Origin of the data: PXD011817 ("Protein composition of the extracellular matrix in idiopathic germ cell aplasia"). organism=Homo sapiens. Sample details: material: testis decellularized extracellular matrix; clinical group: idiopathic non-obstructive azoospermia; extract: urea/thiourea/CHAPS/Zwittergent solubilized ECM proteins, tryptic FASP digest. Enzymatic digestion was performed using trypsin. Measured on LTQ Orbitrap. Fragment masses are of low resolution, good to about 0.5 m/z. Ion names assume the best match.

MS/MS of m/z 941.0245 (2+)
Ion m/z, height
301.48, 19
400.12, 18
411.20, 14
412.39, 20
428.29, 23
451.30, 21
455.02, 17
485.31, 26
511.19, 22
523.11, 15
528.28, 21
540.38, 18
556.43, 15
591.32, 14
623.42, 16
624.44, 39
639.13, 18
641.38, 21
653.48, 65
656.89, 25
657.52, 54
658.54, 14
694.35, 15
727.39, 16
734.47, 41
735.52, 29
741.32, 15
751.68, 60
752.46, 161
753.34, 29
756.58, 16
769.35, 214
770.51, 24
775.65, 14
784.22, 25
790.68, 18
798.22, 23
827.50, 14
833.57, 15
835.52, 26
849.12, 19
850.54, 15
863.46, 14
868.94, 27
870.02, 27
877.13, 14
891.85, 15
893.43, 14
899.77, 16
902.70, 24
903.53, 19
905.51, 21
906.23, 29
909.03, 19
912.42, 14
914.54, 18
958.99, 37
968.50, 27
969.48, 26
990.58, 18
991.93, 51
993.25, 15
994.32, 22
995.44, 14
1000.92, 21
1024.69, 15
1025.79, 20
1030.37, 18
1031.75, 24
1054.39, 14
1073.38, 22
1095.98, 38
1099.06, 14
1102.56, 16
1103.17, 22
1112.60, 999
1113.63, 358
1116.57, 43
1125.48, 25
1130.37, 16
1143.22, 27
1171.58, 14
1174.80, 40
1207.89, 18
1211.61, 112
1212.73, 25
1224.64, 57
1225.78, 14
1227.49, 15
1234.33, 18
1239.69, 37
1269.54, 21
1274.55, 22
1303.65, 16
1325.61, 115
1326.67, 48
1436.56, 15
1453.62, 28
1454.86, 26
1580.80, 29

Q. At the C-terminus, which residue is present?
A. Lysine, written K.

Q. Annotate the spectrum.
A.
428.29  b(5)
528.28  a(6)
752.46  b(8)-NH3
753.34  b(8)-NH3 isotope
769.35  b(8)
770.51  b(8) isotope
868.94  y(17)^2+
1112.60  y(11)
1113.63  y(11) isotope
1125.48  b(12)
1211.61  y(12)
1212.73  y(12) isotope
1224.64  b(13)
1225.78  b(13) isotope
1325.61  y(13)
1326.67  y(13) isotope
1580.80  b(16)

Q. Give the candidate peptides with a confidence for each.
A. SGAVLQNVPTSAVWVAGPK, probability 99%